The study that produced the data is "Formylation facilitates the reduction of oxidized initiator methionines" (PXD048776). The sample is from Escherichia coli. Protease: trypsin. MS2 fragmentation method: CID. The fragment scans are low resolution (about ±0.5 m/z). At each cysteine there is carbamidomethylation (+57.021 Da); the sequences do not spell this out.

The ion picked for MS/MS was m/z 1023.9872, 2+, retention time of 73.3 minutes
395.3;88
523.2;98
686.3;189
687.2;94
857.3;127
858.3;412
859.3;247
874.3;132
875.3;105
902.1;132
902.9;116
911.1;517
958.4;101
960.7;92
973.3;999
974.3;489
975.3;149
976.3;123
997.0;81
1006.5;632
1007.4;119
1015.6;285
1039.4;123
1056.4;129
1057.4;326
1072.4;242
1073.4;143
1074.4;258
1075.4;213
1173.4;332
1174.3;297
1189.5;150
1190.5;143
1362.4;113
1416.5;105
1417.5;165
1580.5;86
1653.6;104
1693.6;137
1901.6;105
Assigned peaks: {"395.3": "y3", "523.2": "y4", "686.3": "y5", "687.2": "y5 isotope", "857.3": "b7-NH3", "858.3": "y7", "859.3": "y7 isotope", "874.3": "b7", "911.1": "y15^2", "958.4": "b8-NH3 or y16-H2O^2", "973.3": "y8", "974.3": "y8 isotope", "1056.4": "b9-H2O", "1057.4": "b9-NH3", "1072.4": "y9", "1073.4": "y9 isotope", "1074.4": "b9", "1075.4": "b9 isotope", "1173.4": "y10", "1174.3": "y10 isotope", "1189.5": "b10", "1416.5": "y12"}
Call: LIQLM[Dioxidation]NETVDGDYQTFK - probable
Precursor error: -0.8 ppm
Explained intensity: 67%
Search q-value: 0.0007
Protein match: Pyruvate dehydrogenase E1 component (aceE, P0AFG9)
Species: Escherichia coli